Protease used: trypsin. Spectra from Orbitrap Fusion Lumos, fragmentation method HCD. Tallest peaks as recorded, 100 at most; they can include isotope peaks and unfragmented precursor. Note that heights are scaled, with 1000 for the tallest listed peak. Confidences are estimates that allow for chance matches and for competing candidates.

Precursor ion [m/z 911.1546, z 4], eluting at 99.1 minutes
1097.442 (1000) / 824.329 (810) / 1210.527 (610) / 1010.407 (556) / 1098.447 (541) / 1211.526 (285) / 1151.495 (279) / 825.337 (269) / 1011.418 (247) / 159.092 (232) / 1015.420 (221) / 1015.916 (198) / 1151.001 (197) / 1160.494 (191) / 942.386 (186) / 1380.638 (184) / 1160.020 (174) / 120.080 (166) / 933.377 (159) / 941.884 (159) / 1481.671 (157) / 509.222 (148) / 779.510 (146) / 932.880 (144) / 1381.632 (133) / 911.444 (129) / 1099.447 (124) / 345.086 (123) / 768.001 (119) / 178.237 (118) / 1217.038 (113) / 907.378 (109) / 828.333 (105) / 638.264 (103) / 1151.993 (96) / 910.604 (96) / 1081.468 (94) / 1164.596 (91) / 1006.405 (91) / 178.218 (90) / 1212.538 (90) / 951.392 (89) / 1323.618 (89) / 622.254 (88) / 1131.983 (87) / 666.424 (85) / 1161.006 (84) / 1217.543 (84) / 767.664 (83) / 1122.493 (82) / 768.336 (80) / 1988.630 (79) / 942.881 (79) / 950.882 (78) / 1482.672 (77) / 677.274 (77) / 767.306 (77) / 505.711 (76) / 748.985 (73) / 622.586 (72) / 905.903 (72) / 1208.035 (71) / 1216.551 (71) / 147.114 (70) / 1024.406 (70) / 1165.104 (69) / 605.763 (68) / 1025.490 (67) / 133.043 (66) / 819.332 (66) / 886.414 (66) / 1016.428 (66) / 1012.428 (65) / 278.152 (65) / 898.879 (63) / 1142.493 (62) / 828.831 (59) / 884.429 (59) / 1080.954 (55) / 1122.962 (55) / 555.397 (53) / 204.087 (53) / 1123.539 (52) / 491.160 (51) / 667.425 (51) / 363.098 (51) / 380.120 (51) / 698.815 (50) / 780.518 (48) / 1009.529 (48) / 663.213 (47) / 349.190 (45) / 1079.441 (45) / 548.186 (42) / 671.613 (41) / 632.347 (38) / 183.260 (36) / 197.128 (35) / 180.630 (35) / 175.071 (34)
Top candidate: DSC[Carbamidomethyl]QGDSGGPHVTEVEGTSFLTGIISWGEEC[Carbamidomethyl]AMK (confidence 99%)
Calculated monoisotopic mass: 3640.5756 Da
Error: +3.8 ppm
Matched intensity: 72%
Cleavages seen: 21 of 33
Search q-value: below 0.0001
Residues whose order the peaks leave open: D1-C3, S7-E16, G17-T18
Fragment annotation: 147.11 -> y1; 278.15 -> y2; 349.19 -> y3; 509.22 -> y4; 638.26 -> y5; 767.31 -> y6; 824.33 -> y7; 1010.41 -> y8; 505.71 -> y8^2; 1097.44 -> y9; 1210.53 -> y10; 605.76 -> y10^2; 1323.62 -> y11; 1380.64 -> y12; 1481.67 -> y13; 363.10 -> b3; 491.16 -> b4; 548.19 -> b5; 663.21 -> b6; 828.33 -> b16^2; 907.38 -> b18^2; 950.88 -> b19^2; 1024.41 -> b20^2; 1080.95 -> b21^2; 1160.02 -> b23^2; 1216.55 -> b24^2; 1079.44 -> y9-H2O; 345.09 -> b3-H2O; 819.33 -> b16-H2O^2; 941.88 -> b19-H2O^2; 1015.42 -> b20-H2O^2; 1122.49 -> b22-H2O^2; 1122.96 -> b22-NH3^2; 1151.00 -> b23-H2O^2; 1208.04 -> b24-NH3^2; 175.07 -> a2; 120.08 -> immonium F; 133.04 -> immonium C(cam); 159.09 -> immonium W; 825.34 -> y7 isotope; 828.83 -> b16^2 isotope; 942.39 -> b19-H2O^2 isotope; 942.88 -> b19-H2O^2 2nd isotope; 951.39 -> b19^2 isotope; 1011.42 -> y8 isotope; 1012.43 -> y8 2nd isotope; 1015.92 -> b20-H2O^2 isotope; 1098.45 -> y9 isotope; 1099.45 -> y9 2nd isotope; 1151.50 -> b23-H2O^2 isotope; 1151.99 -> b23-H2O^2 2nd isotope; 1211.53 -> y10 isotope; 1212.54 -> y10 2nd isotope; 1381.63 -> y12 isotope; 1482.67 -> y13 isotope